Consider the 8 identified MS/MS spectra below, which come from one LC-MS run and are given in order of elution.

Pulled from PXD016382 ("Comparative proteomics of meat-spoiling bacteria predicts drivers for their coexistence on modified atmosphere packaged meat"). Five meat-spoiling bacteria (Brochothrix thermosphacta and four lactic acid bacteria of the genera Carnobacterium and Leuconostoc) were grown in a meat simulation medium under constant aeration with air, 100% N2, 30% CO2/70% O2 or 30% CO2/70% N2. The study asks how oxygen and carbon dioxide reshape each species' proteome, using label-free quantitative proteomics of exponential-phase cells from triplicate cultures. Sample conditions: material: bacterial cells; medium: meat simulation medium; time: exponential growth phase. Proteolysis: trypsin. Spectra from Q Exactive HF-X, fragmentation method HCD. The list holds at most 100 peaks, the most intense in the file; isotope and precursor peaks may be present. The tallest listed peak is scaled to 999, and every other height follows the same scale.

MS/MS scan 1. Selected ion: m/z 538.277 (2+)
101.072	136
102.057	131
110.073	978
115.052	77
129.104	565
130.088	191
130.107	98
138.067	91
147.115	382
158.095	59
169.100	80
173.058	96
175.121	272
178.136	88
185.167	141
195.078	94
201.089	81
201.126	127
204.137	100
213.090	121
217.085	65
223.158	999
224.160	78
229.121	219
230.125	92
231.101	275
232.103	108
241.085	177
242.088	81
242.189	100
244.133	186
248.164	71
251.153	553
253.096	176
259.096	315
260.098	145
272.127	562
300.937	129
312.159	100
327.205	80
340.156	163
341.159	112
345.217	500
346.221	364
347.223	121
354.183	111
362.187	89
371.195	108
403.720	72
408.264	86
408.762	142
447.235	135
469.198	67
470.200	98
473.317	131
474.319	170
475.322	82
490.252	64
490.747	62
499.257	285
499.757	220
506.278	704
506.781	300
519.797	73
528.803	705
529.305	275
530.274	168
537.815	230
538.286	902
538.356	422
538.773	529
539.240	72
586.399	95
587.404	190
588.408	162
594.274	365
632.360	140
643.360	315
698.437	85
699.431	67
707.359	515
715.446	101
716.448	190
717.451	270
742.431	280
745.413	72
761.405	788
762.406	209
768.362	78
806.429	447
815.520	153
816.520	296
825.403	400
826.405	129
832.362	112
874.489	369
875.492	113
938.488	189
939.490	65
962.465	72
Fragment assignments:
y_1 +R: 175.121
y_6: 825.403
y_7 +I: 938.488
b_2 +HI: 251.153
y_1-NH3: 158.095
y_5-CH4SO: 632.360
y_6-CH4SO: 761.405
y_7-CH4SO: 874.489
b_3-H2O: 362.187
a_2: 223.158
prec-CH4SO++: 506.278
immonium Q: 101.072
immonium E: 102.057
immonium H: 110.073
a_2 13C: 224.160
prec-CH4SO++ 13C: 506.781
y_6-CH4SO 13C: 762.406
y_6 13C: 826.405
y_7-CH4SO 13C: 875.492
y_7 13C: 939.490
Plausible peptides:
* HIEM(ox)QVFR 0.99
Mods: oxidation on M4 | Molecular formula: C47H74N14O13S | Measured neutral mass: 1074.539 Da

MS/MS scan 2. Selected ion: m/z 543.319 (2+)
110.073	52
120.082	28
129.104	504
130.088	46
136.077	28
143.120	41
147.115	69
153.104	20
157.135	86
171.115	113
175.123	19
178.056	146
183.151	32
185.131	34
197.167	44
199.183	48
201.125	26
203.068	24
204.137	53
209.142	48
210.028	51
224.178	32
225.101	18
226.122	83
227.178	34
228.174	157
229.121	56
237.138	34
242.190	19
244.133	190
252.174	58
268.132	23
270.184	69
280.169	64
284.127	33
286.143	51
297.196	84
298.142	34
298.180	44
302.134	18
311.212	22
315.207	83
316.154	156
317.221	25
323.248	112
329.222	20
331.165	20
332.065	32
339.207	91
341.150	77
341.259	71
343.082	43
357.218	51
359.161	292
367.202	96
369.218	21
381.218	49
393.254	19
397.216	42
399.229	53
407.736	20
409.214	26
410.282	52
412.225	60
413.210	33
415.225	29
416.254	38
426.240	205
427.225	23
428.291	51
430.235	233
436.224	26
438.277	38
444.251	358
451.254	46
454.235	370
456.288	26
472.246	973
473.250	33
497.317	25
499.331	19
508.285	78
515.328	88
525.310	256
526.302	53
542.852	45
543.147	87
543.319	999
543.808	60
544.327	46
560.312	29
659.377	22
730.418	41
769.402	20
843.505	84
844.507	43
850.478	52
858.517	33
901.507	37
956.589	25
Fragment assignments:
y_1 +K: 147.115
y_2 +G: 204.137
y_3 +L: 317.221
y_6++ +NFV: 339.207
y_7++ +H: 407.736
y_8 +S: 901.507
y_8++: 451.254
b_2 +AI: 185.131
b_7: 769.402
y_1-H2O: 129.104
y_1-NH3: 130.088
a_2: 157.135
prec++: 543.319
immonium H: 110.073
immonium F: 120.082
Plausible peptides:
* AISHNFVLGK 0.90
Mods: none | Molecular formula: C50H80N14O13 | Measured neutral mass: 1084.623 Da

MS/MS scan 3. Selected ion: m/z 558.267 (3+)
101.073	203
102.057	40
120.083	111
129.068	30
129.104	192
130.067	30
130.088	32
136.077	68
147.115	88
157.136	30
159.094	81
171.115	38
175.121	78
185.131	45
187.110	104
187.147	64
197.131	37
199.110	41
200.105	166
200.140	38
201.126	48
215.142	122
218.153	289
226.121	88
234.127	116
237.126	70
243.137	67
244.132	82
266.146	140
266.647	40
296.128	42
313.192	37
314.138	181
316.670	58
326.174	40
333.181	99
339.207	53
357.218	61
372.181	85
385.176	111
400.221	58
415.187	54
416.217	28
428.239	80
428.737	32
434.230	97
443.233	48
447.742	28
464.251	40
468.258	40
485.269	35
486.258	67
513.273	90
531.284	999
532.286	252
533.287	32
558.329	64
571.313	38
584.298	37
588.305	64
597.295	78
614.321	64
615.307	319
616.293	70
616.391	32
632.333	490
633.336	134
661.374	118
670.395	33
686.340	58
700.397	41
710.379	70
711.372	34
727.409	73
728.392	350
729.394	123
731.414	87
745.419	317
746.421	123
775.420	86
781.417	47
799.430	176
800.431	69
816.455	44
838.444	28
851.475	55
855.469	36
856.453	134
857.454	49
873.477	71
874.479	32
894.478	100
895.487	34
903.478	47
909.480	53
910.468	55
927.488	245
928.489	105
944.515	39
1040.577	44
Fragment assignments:
y_1 +R: 175.121
y_5: 616.391
y_6 +D: 731.414
y_7 +Y: 894.478
y_7++: 447.742
y_9++ +SW: 584.298
y_3-NH3++: 200.140
a_2: 234.127
immonium E: 102.057
immonium F: 120.083
immonium Y: 136.077
immonium W: 159.094
y_7 13C: 895.487
Plausible peptides:
* NFDESWYDAEIKR 0.90
Mods: none | Molecular formula: C75H105N19O25 | Measured neutral mass: 1671.779 Da
Probable second peptide in the scan: DKLEEIAQLTPTDAK (3+), giving y_1 147.115, y_2 218.153, b_2 244.132, y_3 333.181, b_3 357.218, y_4 434.230, b_4 486.258, y_5 531.284, b_5 615.307, y_6 632.333, b_6 728.392, y_7 745.419, b_7 799.430, y_8 873.477, b_8 927.488, y_9 944.515, b_9 1040.577

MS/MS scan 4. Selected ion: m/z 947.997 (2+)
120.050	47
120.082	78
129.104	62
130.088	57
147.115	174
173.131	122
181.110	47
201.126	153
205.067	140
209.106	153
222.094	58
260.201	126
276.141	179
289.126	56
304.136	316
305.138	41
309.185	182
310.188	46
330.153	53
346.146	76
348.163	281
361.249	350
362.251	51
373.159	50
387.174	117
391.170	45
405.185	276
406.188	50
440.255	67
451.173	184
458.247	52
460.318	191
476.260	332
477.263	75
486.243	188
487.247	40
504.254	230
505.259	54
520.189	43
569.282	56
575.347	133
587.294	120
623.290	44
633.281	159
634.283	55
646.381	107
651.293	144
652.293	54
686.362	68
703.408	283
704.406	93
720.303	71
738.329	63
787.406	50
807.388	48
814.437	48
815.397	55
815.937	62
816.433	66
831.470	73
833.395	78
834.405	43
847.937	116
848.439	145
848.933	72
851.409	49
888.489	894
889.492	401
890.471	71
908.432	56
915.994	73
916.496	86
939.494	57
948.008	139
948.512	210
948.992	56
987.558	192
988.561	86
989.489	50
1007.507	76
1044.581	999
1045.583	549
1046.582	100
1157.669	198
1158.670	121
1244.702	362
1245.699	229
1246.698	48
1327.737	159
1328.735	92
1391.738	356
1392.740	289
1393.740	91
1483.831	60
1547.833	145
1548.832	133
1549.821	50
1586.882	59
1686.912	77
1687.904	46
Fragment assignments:
y_1 +K: 147.115
y_2 +I: 260.201
y_3 +T: 361.249
y_4 +V: 460.318
y_5 +D: 575.347
y_6 +A: 646.381
y_7 +G: 703.408
y_8 +Q: 831.470
y_9 +G: 888.489
y_10 +V: 987.558
y_11 +G: 1044.581
y_12 +L: 1157.669
y_13 +S: 1244.702
y_14 +M(ox): 1391.738
y_16 +GV: 1547.833
y_17++ +M(ox): 847.937
b_2 +SI: 201.126
b_3 +M(ox): 348.163
b_4 +G: 405.185
b_5 +V: 504.254
b_6 +M(ox): 651.293
b_7 +S: 738.329
b_8 +L: 851.409
b_9 +G: 908.432
b_10 +V: 1007.507
y_1-H2O: 129.104
y_1-NH3: 130.088
y_8-NH3: 814.437
y_14-CH4SO: 1327.737
y_16-CH4SO: 1483.831
y_17-CH4SO++: 815.937
b_3-H2O: 330.153
b_4-H2O: 387.174
b_5-CH4SO: 440.255
b_5-H2O: 486.243
b_6-CH4SO: 587.294
b_6-H2O: 633.281
b_8-H2O: 833.395
b_10-H2O: 989.489
a_2: 173.131
a_5: 476.260
prec-CH4SO++: 915.994
internal M(ox)G: 205.067
internal M(ox)GV: 304.136
internal GVM(ox)S: 391.170
internal M(ox)GVM(ox): 451.173
internal M(ox)GV 13C: 305.138
y_3 13C: 362.251
b_4 13C: 406.188
a_5 13C: 477.263
b_5-H2O 13C: 487.247
b_5 13C: 505.259
b_6-H2O 13C: 634.283
b_6 13C: 652.293
y_7 13C: 704.406
y_17-CH4SO++ 13C: 816.433
b_8-H2O 13C: 834.405
y_17++ 13C: 848.439
y_17++ 13C2: 848.933
y_9 13C: 889.492
prec-CH4SO++ 13C: 916.496
y_10 13C: 988.561
y_11 13C: 1045.583
y_11 13C2: 1046.582
y_12 13C: 1158.670
y_13 13C: 1245.699
y_13 13C2: 1246.698
y_14-CH4SO 13C: 1328.735
y_14 13C: 1392.740
y_14 13C2: 1393.740
y_16 13C: 1548.832
Plausible peptides:
* SIM(ox)GVM(ox)SLGVGQGADVTIK 0.99
Mods: oxidation on M3 and oxidation on M6 | Molecular formula: C79H139N21O28S2 | Measured neutral mass: 1893.979 Da

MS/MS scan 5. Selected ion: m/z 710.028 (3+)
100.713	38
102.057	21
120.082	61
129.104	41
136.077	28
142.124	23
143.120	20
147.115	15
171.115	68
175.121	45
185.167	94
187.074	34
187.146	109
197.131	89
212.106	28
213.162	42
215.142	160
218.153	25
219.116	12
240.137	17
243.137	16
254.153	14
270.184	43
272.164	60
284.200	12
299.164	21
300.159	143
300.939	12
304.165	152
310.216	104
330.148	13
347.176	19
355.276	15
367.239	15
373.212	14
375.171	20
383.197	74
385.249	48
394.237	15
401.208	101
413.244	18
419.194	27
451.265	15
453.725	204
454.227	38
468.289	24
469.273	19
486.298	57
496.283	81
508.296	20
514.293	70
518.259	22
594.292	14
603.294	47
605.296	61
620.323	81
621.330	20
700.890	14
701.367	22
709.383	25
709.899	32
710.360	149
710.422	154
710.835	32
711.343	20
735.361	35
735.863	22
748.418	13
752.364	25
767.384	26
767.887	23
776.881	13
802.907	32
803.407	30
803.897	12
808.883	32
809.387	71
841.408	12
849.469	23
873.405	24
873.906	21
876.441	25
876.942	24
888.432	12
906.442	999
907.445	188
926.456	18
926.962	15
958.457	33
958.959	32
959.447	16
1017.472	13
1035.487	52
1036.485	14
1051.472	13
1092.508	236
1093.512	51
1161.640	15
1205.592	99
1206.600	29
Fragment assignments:
y_1 +R: 175.121
y_5: 620.323
y_6 +K: 748.418
y_7 +T: 849.469
y_13++: 735.361
y_14++ +M(ox): 808.883
y_15++ +E: 873.405
y_17++ +GL: 958.457
b_2 +VL: 213.162
b_3 +G: 270.184
b_10: 1017.472
y_5-NH3: 603.294
y_14-CH4SO++: 776.881
y_15-CH4SO++: 841.408
y_17-CH4SO++: 926.456
a_2: 185.167
immonium E: 102.057
immonium F: 120.082
immonium Y: 136.077
y_5 13C: 621.330
y_13++ 13C: 735.863
y_15++ 13C: 873.906
y_17-CH4SO++ 13C: 926.962
y_17++ 13C: 958.959
Plausible peptides:
* VLGLEM(ox)GADDYVTKPFSNR 0.90
Mods: oxidation on M6 | Molecular formula: C93H146N24O31S | Measured neutral mass: 2127.062 Da
Probable second peptide in the scan: LTLGEPGFSVDER (2+), giving b_2 215.142, y_2 304.165, b_4 385.249, y_3 419.194, b_5 514.293, y_5 605.296, y_6 752.364, y_7 809.387, y_8 906.442, y_9 1035.487, y_10 1092.508, y_11 1205.592

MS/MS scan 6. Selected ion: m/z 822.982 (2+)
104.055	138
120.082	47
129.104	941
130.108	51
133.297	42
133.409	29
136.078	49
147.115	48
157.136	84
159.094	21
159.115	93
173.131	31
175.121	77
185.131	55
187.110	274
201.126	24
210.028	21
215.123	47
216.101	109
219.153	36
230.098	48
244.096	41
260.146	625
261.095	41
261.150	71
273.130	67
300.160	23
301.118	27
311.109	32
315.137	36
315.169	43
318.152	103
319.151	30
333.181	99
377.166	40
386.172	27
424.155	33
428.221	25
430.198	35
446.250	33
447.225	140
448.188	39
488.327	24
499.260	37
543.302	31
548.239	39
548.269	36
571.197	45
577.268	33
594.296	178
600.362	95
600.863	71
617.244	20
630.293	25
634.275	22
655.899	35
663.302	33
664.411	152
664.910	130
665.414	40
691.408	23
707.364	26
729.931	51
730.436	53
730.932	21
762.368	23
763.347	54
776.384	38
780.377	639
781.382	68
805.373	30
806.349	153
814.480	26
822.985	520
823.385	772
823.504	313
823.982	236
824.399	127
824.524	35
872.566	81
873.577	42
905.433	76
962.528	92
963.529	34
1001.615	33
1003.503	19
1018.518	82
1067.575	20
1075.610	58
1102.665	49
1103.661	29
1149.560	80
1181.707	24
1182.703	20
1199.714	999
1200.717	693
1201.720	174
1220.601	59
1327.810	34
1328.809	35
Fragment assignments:
y_1 +R: 175.121
y_4 +TVI: 488.327
y_8: 872.566
y_9 +E: 1001.615
y_10 +T: 1102.665
y_11 +P: 1199.714
y_11++: 600.362
y_12 +K: 1327.810
y_12++: 664.411
y_13++ +M: 729.931
b_2 +SV: 187.110
b_3 +M: 318.152
b_4 +K: 446.250
b_5 +P: 543.302
y_11-H2O: 1181.707
y_12-NH3++: 655.899
a_2: 159.115
prec++: 822.985
immonium M: 104.055
y_11++ 13C: 600.863
y_12++ 13C: 664.910
y_12++ 13C2: 665.414
y_13++ 13C: 730.436
y_13++ 13C2: 730.932
y_8 13C: 873.577
y_10 13C: 1103.661
y_11-H2O 13C: 1182.703
y_11 13C: 1200.717
y_11 13C2: 1201.720
y_12 13C: 1328.809
Plausible peptides:
* SVMKPTEGTILTVIR 0.99
Mods: none | Molecular formula: C72H129N19O22S | Measured neutral mass: 1643.949 Da
Probable second peptide in the scan: MEYM(ox)IGVDLGTTATK (2+), giving y_1 147.115, b_2 261.095, b_4 571.197, y_7 691.408, y_10 962.528, y_11 1075.610

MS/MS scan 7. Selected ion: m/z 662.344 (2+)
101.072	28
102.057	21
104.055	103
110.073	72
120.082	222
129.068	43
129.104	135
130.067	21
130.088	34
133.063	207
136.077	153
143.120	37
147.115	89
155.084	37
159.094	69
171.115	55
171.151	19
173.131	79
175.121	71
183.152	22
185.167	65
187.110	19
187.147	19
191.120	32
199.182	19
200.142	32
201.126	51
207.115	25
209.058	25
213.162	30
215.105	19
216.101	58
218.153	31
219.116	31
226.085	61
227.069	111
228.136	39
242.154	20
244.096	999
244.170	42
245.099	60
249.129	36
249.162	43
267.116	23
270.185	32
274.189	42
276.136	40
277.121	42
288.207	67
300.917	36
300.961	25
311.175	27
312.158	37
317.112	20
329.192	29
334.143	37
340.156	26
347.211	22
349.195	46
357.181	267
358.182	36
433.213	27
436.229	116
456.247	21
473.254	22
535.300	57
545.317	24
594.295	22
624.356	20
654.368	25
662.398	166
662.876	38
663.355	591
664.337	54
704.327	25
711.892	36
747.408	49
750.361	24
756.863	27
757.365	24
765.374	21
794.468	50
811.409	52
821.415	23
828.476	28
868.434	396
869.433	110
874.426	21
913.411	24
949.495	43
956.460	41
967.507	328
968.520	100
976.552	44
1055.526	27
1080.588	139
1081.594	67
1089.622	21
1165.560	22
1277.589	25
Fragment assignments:
y_1 +K: 147.115
y_2 +A: 218.153
y_3 +M: 349.195
y_4 +S: 436.229
y_5 +V: 535.300
y_6 +E: 664.337
y_7 +F: 811.409
y_8 +G: 868.434
y_9 +V: 967.507
y_10 +I: 1080.588
b_2 +DQ: 244.096
b_3 +I: 357.181
b_4 +V: 456.247
y_1-H2O: 129.104
y_1-NH3: 130.088
y_2-H2O: 200.142
y_2-NH3: 201.126
y_9-H2O: 949.495
b_2-H2O: 226.085
b_2-NH3: 227.069
b_3-NH3: 340.156
a_2: 216.101
internal IV-CO: 185.167
internal VS: 187.110
internal IV: 213.162
internal QI: 242.154
internal FE-CO: 249.129
internal IVG: 270.185
internal FE: 277.121
internal GFE: 334.143
internal VGFE: 433.213
immonium Q: 101.072
immonium E: 102.057
immonium M: 104.055
immonium F: 120.082
b_2 13C: 245.099
b_3 13C: 358.182
y_8 13C: 869.433
y_10 13C: 1081.594
Plausible peptides:
* DQIVGFEVSMAK 0.99
Mods: none | Molecular formula: C58H94N14O19S | Measured neutral mass: 1322.673 Da

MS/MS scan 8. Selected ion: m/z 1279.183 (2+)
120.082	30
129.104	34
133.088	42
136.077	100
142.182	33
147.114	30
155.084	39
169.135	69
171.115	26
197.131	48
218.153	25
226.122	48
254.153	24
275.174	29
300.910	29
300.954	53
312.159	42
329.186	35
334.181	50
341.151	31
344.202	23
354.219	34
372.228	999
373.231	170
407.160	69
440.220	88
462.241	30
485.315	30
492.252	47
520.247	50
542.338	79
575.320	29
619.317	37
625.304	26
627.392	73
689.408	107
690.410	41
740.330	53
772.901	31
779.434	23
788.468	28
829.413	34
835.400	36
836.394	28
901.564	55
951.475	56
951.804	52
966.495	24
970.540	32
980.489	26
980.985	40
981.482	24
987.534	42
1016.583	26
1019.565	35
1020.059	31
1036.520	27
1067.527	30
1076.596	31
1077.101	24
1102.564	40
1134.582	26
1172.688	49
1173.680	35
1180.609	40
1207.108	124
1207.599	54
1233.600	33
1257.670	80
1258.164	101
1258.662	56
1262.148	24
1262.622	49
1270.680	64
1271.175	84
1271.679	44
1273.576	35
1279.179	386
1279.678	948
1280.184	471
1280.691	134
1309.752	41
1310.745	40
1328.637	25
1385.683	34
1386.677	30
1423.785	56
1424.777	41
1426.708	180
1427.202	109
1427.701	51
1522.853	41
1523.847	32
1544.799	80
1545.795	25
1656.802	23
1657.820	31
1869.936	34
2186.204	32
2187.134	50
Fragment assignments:
y_1 +K: 147.114
y_2 +A: 218.153
y_3 +G: 275.174
y_4 +P: 372.228
y_5 +I: 485.315
y_6 +G: 542.338
y_7 +F: 689.408
y_8 +V: 788.468
y_9 +L: 901.564
y_10 +D: 1016.583
y_12 +GV: 1172.688
y_13 +H: 1309.752
y_14 +N: 1423.785
y_15 +V: 1522.853
y_20++: 1019.565
b_4: 407.160
b_5 +I: 520.247
b_6 +V: 619.317
b_8 +TD: 835.400
b_11 +SLV: 1134.582
b_13 +NH: 1385.683
b_16 +GVD: 1656.802
y_1-H2O: 129.104
y_4-H2O: 354.219
a_5: 492.252
prec-NH3++: 1270.680
prec++: 1279.179
internal PG: 155.084
internal GI: 171.115
internal PGA: 226.122
immonium F: 120.082
immonium Y: 136.077
y_4 13C: 373.231
y_7 13C: 690.410
y_20++ 13C: 1020.059
prec-NH3++ 13C: 1271.175
prec-NH3++ 13C2: 1271.679
prec++ 13C: 1279.678
prec++ 13C2: 1280.184
prec++ 13C3: 1280.691
y_13 13C: 1310.745
b_13 13C: 1386.677
y_14 13C: 1424.777
y_15 13C: 1523.847
Plausible peptides:
* YGADIVTDSLVNHGVDLVFGIPGAK 0.99
Mods: none | Molecular formula: C116H181N29O36 | Measured neutral mass: 2556.351 Da